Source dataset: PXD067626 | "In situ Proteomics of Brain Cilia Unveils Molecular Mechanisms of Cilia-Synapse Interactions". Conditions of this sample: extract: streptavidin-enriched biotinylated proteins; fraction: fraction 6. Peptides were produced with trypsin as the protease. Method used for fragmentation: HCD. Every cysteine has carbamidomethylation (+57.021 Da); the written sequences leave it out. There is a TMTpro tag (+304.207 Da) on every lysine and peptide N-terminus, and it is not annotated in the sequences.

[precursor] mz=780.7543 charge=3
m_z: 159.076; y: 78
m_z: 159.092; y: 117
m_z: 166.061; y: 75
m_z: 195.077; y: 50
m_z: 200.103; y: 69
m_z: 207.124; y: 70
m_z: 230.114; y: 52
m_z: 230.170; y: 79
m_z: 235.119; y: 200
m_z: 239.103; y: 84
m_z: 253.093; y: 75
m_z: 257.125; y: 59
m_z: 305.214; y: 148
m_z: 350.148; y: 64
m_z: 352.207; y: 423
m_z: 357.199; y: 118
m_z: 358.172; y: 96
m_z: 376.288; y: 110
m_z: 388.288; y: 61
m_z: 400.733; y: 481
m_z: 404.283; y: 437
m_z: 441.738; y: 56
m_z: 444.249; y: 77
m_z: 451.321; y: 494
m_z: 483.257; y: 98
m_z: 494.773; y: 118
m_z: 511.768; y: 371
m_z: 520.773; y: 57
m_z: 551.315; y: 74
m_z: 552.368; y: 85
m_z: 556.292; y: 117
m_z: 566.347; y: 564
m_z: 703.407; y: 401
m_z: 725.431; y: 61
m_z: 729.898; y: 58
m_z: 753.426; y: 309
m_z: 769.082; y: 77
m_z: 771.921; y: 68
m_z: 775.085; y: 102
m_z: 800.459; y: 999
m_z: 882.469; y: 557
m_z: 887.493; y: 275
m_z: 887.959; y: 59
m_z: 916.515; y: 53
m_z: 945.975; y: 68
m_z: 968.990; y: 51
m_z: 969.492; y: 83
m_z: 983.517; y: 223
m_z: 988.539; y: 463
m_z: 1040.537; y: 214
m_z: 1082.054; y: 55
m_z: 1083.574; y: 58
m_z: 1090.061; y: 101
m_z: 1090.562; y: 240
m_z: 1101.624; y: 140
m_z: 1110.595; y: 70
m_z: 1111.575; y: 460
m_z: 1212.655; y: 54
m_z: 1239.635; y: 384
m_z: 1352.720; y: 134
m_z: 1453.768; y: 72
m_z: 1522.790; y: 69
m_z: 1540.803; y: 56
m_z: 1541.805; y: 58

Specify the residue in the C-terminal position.
Lysine, K.

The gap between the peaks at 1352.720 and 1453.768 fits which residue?
The difference is 101.048, which corresponds to threonine (T), residue mass 101.048.

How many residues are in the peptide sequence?
15 residues in total.

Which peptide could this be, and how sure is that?
VYWETGAQITSPHDK (prob. 99%)

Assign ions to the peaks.
159.076 internal TG, 159.092 Imm-W, 200.103 internal AQ, 207.124 internal PH-CO, 230.114 internal TGA, 235.119 internal PH, 253.093 internal HD, 257.125 internal GAQ, 305.214 whole tag, 350.148 internal YW, 352.207 y3++, 358.172 internal TGAQ, 376.288 a1+, 400.733 y4++, 404.283 b1+, 444.249 y5++, 451.321 y1+, 494.773 y6++, 551.315 y7++, 566.347 y2+, 703.407 y3+, 725.431 a3+, 729.898 y11++, 753.426 b3+, 775.085 parent-NH3+++, 800.459 y4+, 882.469 b4+, 887.493 y5+, 887.959 b13++, 968.990 y14++, 969.492 y14++ 13C, 983.517 b5+, 988.539 y6+, 1040.537 b6+, 1083.574 a7+, 1101.624 y7+, 1111.575 b7+, 1212.655 y8-NH3+, 1239.635 b8+, 1352.720 b9+, 1453.768 b10+, 1522.790 b11-H2O+, 1540.803 b11+, 1541.805 b11+ 13C

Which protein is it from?
Glucose 1,6-bisphosphate synthase (Pgm2l1, Q8CAA7), residues 186 to 200.

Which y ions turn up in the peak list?
y1, y2, y3, y4, y5, y6, y7, y11 and y14.